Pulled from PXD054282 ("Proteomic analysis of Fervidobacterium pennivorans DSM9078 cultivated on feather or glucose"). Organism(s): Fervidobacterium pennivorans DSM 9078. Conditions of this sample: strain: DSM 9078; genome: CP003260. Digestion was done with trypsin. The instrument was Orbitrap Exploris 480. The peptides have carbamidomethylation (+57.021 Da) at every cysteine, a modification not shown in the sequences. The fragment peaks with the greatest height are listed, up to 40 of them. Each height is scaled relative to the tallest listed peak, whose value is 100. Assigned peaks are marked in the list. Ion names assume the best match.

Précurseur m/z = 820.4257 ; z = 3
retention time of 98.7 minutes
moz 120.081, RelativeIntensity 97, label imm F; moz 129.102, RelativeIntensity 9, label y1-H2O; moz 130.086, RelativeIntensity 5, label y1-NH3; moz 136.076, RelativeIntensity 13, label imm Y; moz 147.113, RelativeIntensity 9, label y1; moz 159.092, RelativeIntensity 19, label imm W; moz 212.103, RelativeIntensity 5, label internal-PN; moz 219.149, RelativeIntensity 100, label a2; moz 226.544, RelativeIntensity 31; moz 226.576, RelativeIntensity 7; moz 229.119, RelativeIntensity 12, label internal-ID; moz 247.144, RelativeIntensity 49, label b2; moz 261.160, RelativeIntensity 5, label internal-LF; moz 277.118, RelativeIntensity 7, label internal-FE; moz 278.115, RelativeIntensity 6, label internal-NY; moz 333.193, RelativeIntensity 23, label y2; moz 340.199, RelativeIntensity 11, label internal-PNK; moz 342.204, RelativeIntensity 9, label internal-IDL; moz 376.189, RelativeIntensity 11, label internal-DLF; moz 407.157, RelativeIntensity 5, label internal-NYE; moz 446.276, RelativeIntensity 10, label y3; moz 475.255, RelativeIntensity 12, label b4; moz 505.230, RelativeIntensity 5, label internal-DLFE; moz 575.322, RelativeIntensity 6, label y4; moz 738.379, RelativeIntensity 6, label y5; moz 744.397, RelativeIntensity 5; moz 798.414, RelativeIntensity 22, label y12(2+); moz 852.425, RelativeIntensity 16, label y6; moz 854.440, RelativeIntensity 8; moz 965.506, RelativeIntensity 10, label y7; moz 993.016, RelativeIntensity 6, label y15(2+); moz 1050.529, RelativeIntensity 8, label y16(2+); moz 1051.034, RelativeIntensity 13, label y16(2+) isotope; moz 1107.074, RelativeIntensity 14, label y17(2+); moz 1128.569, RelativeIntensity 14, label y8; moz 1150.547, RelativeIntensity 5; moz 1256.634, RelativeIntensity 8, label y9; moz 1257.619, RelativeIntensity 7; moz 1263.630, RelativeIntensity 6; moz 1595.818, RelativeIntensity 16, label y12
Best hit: FVIDLFEPNKQYINYELWK (confidence 0.99)
PTMs: none | Calculated monoisotopic mass: 2458.2573 Da | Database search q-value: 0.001 | Protein match: ABC-type dipeptide transport system, periplasmic component (Ferpe_0409, H9UAK6) | Specificity: one end was not made by the enzyme